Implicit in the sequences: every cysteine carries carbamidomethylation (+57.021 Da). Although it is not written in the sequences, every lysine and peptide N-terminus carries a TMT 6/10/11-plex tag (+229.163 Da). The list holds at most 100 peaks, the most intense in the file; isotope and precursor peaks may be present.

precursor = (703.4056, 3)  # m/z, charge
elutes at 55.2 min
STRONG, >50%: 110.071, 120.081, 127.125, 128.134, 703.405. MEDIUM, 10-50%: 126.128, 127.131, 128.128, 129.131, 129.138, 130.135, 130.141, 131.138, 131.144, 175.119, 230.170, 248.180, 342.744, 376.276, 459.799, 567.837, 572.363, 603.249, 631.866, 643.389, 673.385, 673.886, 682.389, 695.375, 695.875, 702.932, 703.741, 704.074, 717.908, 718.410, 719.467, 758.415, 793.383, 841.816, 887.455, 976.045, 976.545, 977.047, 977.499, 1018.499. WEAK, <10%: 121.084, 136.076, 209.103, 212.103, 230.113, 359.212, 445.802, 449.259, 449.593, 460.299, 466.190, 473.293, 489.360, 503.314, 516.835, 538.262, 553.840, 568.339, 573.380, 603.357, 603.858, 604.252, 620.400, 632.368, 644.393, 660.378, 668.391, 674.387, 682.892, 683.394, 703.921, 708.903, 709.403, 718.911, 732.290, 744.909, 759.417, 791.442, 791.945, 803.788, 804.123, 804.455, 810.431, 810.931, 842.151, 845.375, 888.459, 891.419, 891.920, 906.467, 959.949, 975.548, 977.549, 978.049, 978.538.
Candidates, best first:
* EALKNEMDVMIK: highly likely
Elemental formula: C84[13C]12H165N18[15N]3O26S2
Calculated mass: 2107.1990 Da
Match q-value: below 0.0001
Protein: Inositol monophosphatase 1 (Impa1, O55023)
Position in protein: 25-36
Species: Mus musculus
Residues whose order the peaks leave open: A2-D8
Fragment assignments:
mz,ion
126.128,tag reporter
127.125,tag reporter
127.131,tag reporter
128.128,tag reporter
128.134,tag reporter
129.131,tag reporter
129.138,tag reporter
130.135,tag reporter
130.141,tag reporter
131.138,tag reporter
131.144,tag reporter
230.170,cleaved tag
359.212,b1
376.276,y1
489.360,y2
620.400,y3
695.375,b8++
695.875,b8++ isotope
703.405,p+++
703.741,p+++ isotope
704.074,p+++ 2nd isotope
719.467,y4
744.909,b9++
810.431,b10++
810.931,b10++ isotope

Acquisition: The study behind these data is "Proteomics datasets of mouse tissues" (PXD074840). Sample: Mus musculus. Sample details: strain: C57BL/6N; sex: male and female mixed in TMT set. enzyme=trypsin. Instrument used: Orbitrap Exploris 240. Fragmentation used: HCD.